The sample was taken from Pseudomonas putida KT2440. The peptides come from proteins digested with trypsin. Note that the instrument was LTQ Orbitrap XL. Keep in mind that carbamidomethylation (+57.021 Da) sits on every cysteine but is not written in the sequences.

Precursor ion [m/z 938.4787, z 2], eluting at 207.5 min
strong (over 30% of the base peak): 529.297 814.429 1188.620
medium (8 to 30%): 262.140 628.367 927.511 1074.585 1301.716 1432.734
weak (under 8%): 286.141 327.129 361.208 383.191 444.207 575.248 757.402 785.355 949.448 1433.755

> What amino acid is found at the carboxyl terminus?
K, that is, lysine.

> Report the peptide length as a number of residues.
Length: 18 residues.

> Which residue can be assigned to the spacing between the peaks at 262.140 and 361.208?
The separation is 99.068, consistent with valine (V) at residue mass 99.068.

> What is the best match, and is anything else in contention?
VGESAMLNFIGEVPAVDK 99%

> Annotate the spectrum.
y5 at 529.30 | y8 at 814.43 | y11 at 1188.62 | y9 at 927.51 | y12 at 1301.72 | y10 at 1074.59 | y2 at 262.14 | y6 at 628.37 | y13 at 1432.73 | internal GEVP at 383.19 | y3 at 361.21 | b9 at 949.45 | b5 at 444.21 | b3 at 286.14 | y7 at 757.40 | b6 at 575.25 | b8-NH3 at 785.36

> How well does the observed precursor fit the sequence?
Expected m/z 938.4797; deviation -1.0 ppm.

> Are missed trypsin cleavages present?
Missed cleavages: none.